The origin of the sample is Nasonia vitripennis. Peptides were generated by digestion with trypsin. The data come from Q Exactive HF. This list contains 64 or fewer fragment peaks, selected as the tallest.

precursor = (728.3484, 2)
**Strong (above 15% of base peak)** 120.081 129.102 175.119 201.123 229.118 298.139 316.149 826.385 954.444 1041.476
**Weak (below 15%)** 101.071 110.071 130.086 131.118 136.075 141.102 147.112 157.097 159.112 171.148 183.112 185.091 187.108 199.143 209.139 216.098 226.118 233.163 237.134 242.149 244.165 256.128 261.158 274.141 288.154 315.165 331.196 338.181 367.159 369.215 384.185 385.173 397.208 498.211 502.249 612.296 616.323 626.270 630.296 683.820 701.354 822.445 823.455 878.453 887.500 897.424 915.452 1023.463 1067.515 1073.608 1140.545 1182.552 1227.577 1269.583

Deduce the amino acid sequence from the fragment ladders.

The precursor is at m/z 728.3484, its charge is 2+, and its neutral mass is 1454.682 Da.

Take water plus a proton (19.018) as the start and read the y series from the C-terminus:
y1 175.119: +156.101 = R
y2 338.181: +163.062 = Y
y3 498.211: +160.030 = C(+57.02)
y4 626.270: +128.059 = Q
y6 826.385: +200.115 = a gap that could be L/I + S, or T + V
y7 897.424: +71.039 = A
y8 954.444: +57.020 = G
y9 1041.476: +87.032 = S
y10 1140.545: +99.069 = V
y11 1227.577: +87.032 = S
Interval from the last y ion to the full peptide (MH+): 228.11 = a gap that could be D + L/I, or E + V, or M + P

Starting from a proton (1.007), the b series reads from the N-terminus:
b2 229.118: +228.111 = a gap that could be D + L/I, or E + V, or M + P
b3 316.149: +87.031 = S
b5 502.249: +186.100 = a gap that could be S + V

Sequence with mass gaps: [gap 228.111]SVSGA[gap 200.115]QC[Carbamidomethyl]YR.

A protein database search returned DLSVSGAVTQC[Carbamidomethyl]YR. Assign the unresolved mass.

228.111 = DL (calculated 228.111)
200.115 = VT (calculated 200.116)
Calculated mass 1454.682 Da; observed 1454.682 Da.

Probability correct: 99%
Fragment matches: 101.071 (imm. Q), 136.075 (imm. Y), 159.112 (int. SV-CO), 175.119 (y(1)), 187.108 (int. SV), 201.123 (a(2)), 216.098 (int. SGA), 229.118 (b(2)), 256.128 (int. SVS-H2O), 274.141 (int. SVS), 288.154 (a(3)), 298.139 (b(3)-H2O), 315.165 (int. VSGA), 316.149 (b(3)), 338.181 (y(2)), 397.208 (b(4)-H2O), 498.211 (y(3)), 502.249 (b(5)), 612.296 (b(7)-H2O), 626.270 (y(4)), 826.385 (y(6)), 897.424 (y(7)), 954.444 (y(8)), 1023.463 (y(9)-H2O), 1041.476 (y(9)), 1140.545 (y(10)), 1227.577 (y(11))